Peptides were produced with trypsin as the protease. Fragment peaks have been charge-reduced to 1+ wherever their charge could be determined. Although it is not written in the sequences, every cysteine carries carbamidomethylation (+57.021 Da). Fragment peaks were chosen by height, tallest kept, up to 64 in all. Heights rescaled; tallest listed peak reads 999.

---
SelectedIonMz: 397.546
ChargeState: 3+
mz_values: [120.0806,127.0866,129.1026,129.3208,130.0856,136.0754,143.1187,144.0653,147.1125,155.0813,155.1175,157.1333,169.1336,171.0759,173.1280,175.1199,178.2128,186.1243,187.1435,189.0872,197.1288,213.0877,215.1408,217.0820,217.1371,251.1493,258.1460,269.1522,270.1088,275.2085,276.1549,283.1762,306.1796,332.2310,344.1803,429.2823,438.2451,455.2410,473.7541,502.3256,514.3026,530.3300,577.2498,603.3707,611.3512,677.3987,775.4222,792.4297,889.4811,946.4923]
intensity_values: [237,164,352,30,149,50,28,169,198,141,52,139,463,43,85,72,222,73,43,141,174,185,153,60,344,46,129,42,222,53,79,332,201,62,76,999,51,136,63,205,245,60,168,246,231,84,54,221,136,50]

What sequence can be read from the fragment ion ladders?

The precursor appears at m/z 397.546 with charge 3+; its neutral mass is 1189.616 Da.

y ladder from the C-terminus, baseline water + proton = 19.018:
y1 147.1125: +128.0947 = K
y2 275.2085: +128.0960 = K
y3 332.2310: +57.0225 = G
y4 429.2823: +97.0513 = P
y5 530.3300: +101.0477 = T
y6 677.3987: +147.0687 = F
y7 792.4297: +115.0310 = maybe D
y8 889.4811: +97.0514 = P
y9 946.4923: +57.0112 = G
Gap from the last y ion to MH+: 244.13 = maybe F + P, or L/I + M; order not shown

Partial sequence: <gap 244.13>GP<gap 115.0310>FTPGKK.

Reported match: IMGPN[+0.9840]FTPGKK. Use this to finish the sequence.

IM accounts for the 244.13 gap (calc. 244.125).
N[+0.9840] accounts for the 115.0310 gap (calc. 115.027).
Whole peptide: calculated 1189.617 Da, measured 1189.616.

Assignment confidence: 99%
Interpreted peaks:
147.11	y1+
275.21	y2+
332.23	y3+
429.28	y4+
215.14	y4++
530.33	y5+
677.40	y6+
792.43	y7+
889.48	y8+
946.49	y9+
473.75	y9++
129.10	y1-H2O+
130.09	y1-NH3+
217.14	a2+
270.11	int(GPN[+0.9840])
283.18	int(PGK)
120.08	Imm-F